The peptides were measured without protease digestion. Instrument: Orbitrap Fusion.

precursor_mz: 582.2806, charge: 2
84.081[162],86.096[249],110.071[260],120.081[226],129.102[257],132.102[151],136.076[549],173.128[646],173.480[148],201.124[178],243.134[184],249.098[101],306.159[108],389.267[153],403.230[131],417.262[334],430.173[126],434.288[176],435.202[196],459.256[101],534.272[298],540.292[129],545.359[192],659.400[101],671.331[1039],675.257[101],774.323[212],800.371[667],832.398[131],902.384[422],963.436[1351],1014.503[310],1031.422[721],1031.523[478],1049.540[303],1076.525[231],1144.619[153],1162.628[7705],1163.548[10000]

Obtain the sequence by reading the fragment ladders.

Precursor record: m/z 582.2806 | charge 2+ | neutral mass 1162.547 Da.

y series, reading in from the C-terminus, initial value water plus a proton (19.018):
y2 306.159: +287.141 = a mass that would fit M + R, or T + W
y3 435.202: +129.043 = E
y4 534.272: +99.070 = V
y5 671.331: +137.059 = H
y6 800.371: +129.040 = E
y7 963.436: +163.065 = Y
y8 1076.525: +113.089 = L/I
Mass difference, last y ion to MH+: 87.03 = S

Beginning at a proton (1.007), read the b ions from the N-terminus:
b2 201.124: +200.117 = a mass that would fit L/I + S, or T + V
b ion 1014.503: +813.379 = unidentified residues
Interval from the last b ion to the full peptide (MH+ less H2O): 131.04 = M

Joining the ladders at b 1014.503 and y 306.159: 156.10 = R

The peptide comes out as SLYEHVERM, calculated mass 1162.544 Da. Note that the steps do not separate L from I.

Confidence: high
Labelled peaks: 86.10 [Imm-L/I], 110.07 [Imm-H], 136.08 [Imm-Y], 173.13 [a2], 201.12 [b2], 306.16 [y2], 430.17 [internal-YEH], 435.20 [y3], 534.27 [y4], 671.33 [y5], 800.37 [y6], 963.44 [y7], 1014.50 [b8], 1076.53 [y8], 1163.55 [p]
Probable co-eluting peptide: RLFKNQEDL [z=2] - 132.10 [y1], 417.26 [b3], 545.36 [b4], 659.40 [b5], 1031.52 [b8]